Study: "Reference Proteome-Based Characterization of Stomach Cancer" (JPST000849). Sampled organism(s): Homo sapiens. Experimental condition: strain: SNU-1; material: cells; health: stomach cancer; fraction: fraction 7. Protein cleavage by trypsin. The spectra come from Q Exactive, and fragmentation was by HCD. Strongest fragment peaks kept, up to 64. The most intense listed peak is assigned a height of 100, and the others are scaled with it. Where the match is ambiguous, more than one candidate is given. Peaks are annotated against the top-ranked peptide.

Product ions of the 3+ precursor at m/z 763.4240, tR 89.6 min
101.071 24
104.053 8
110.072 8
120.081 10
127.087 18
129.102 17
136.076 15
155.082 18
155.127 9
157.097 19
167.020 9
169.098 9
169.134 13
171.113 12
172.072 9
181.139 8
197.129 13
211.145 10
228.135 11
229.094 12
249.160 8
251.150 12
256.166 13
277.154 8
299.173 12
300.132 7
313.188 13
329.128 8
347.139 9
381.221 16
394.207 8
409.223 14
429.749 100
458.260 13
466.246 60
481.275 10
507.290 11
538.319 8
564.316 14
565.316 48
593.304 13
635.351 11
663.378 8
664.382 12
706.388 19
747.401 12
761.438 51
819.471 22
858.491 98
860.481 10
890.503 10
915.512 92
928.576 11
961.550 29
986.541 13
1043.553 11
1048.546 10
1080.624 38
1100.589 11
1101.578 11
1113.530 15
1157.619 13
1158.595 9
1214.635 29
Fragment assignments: internal GP-CO 127.09; a2 129.10; internal GP 155.08; b2 157.10; internal PA 169.10; internal PV-CO 169.13; internal LG 171.11; internal GGG 172.07; y1 181.14; internal PV 197.13; internal LGG 228.14; internal GGGG 229.09; b3 256.17; internal ALGG 299.17; b4 313.19; y9++ 381.22; internal PGPAA 394.21; y5 409.22; y10++ 429.75; y11++ 458.26; y6 466.25; internal PGPAAI 507.29; b7 564.32; y7 565.32; b8 635.35; y8 664.38; b9 706.39; y9 761.44; b10 819.47; y10 858.49; b11 890.50; y11 915.51; b12 961.55; y12 986.54; y14 1100.59; y15 1157.62; y16 1214.64
First choice: GVVGPGPAAIAALGGGGAGPPVVGGGGGR[Label:13C(6)] (prob. 99%)
Molecular formula: C93[13C]6H164N32O30; Error: +0.4 ppm; Share of listed intensity explained: 74%; Bonds covered: 21 of 28; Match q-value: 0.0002; Protein: Oxysterol-binding protein 1 (OSBP, P22059); Species: Homo sapiens; Precursor neutral mass: 2287.250 Da